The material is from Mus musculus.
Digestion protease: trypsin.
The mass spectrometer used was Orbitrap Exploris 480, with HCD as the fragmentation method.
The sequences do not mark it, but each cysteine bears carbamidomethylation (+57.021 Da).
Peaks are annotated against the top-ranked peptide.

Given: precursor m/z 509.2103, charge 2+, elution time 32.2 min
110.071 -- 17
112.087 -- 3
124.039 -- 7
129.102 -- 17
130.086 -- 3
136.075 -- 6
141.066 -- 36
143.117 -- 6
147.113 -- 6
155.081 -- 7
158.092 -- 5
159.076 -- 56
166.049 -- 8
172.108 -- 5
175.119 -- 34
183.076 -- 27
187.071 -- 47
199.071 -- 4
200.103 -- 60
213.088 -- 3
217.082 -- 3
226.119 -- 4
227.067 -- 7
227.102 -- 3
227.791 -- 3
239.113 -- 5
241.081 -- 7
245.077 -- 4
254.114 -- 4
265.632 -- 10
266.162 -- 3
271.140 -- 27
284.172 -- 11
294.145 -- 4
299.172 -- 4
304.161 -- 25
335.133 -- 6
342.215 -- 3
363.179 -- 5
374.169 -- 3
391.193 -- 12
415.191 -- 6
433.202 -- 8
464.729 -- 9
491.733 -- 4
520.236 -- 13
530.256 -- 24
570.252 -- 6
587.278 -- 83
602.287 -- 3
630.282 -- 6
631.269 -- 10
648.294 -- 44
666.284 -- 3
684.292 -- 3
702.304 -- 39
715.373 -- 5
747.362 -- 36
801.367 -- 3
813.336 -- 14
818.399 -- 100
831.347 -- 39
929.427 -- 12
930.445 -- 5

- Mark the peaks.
  175.119 y1 +R, 304.161 y2 +E, 433.202 y3 +E, 530.256 y4 +P, 265.632 y4++, 587.278 y5 +G, 294.145 y5++, 702.304 y6 +D, 831.347 y7 +E, 187.071 b2 +GE, 158.092 y1-NH3, 415.191 y3-H2O, 570.252 y5-NH3, 684.292 y6-H2O, 813.336 y7-H2O, 159.076 a2, 155.081 int. GP, 217.082 int. ED-CO, 227.067 int. ED-H2O, 227.102 int. PE, 245.077 int. ED, 112.087 R-NH3 immonium

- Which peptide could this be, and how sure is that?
    GEEDGPEER	0.99
Likely co-fragmented peptide: AQAVQESER (2+), giving 200.103 b2, 271.140 b3, 391.193 y3, 520.236 y4, 648.294 y5, 747.362 y6, 818.399 y7